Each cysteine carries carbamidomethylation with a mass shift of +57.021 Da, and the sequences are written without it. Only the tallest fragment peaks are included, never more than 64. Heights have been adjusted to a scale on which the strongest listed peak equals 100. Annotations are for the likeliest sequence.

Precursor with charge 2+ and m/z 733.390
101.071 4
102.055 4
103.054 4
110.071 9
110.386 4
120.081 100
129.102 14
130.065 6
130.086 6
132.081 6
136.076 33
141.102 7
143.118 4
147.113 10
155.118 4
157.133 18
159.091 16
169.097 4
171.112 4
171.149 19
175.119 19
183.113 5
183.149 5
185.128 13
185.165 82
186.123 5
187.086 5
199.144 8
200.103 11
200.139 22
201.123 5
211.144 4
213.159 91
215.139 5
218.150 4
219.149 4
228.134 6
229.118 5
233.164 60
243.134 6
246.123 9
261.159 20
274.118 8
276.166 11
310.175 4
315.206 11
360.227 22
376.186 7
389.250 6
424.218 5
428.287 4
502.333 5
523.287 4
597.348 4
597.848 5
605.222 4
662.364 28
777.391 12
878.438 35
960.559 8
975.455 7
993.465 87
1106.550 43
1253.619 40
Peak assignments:
- 175.119: y1
- 276.166: y2
- 389.250: y3
- 502.333: y4
- 662.364: y5
- 777.391: y6
- 878.438: y7
- 993.465: y8
- 1106.550: y9
- 1253.619: y10
- 213.159: b2
- 360.227: b3
- 975.455: y8-H2O
- 185.165: a2
- 201.123: internal ID-CO
- 215.139: internal IT
- 229.118: internal ID
- 233.164: internal LF-CO
- 261.159: internal LF
- 376.186: internal FID
- 120.081: imm(F)
Best hit: VLFIDTDCLITR
Reliability: very strong
Lower-ranked matches: none found
Molecular formula: C65H108N16O20S
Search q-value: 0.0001
Protein match: Cytidyltransferase-related domain protein (Cthe_2778, A3DJ48)
Residues: 228-239
Organism: Acetivibrio thermocellus
Stretches of unproven order: V1-L2

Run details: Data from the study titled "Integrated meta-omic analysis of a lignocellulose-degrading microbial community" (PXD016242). Conditions of this sample: organism: SEM1b microbial consortium (Ruminiclostridium thermocellum, Coprothermobacter proteolyticus, Methanothermobacter thermautotrophicus and others); material: cells from culture; medium: spruce cellulose medium; time: 13 h. Digested with trypsin. The measurements used Q Exactive as the mass spectrometer and HCD for fragmentation.